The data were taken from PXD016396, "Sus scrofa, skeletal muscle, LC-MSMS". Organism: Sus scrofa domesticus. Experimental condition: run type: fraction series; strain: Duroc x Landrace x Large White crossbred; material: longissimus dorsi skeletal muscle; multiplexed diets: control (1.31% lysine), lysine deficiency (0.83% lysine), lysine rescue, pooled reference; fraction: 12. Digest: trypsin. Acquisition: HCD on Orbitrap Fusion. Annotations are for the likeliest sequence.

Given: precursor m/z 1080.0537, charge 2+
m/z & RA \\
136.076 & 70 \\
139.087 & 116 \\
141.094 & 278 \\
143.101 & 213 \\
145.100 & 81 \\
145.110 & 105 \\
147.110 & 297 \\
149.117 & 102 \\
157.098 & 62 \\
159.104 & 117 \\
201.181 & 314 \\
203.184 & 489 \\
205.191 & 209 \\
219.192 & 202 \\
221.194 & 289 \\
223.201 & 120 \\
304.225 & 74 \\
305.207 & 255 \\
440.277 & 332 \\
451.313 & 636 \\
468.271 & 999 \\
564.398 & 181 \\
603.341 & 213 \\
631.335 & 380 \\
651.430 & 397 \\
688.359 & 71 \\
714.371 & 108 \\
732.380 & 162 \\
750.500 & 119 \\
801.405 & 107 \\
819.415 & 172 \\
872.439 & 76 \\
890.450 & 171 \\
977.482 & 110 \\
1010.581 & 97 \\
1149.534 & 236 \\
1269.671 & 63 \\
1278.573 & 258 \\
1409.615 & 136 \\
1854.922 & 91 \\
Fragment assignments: 451.31 is y1 | 564.40 is y2 | 651.43 is y3 | 750.50 is y4 | 1010.58 is y6 | 1269.67 is y9 | 714.37 is y11^2 | 468.27 is b1 | 631.34 is b2 | 732.38 is b3 | 819.42 is b4 | 890.45 is b5 | 977.48 is b6 | 1149.53 is b8 | 1278.57 is b9 | 1409.62 is b10 | 801.41 is b4-H2O | 872.44 is b5-H2O | 440.28 is a1 | 603.34 is a2 | 136.08 is Y immonium
Putative peptide: (itraq8)-YYTSASGDEMVSLK(itraq8)
Probability: 0.99
Next best: none close
PTMs: an iTRAQ 8-plex tag on the N-terminus and an iTRAQ 8-plex tag on K14
Chemical formula: C81[13C]14H151N21[15N]2O31S
Mass error: -6.9 ppm
Bond coverage: 12 of 13
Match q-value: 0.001
Neutral mass: 2158.093 Da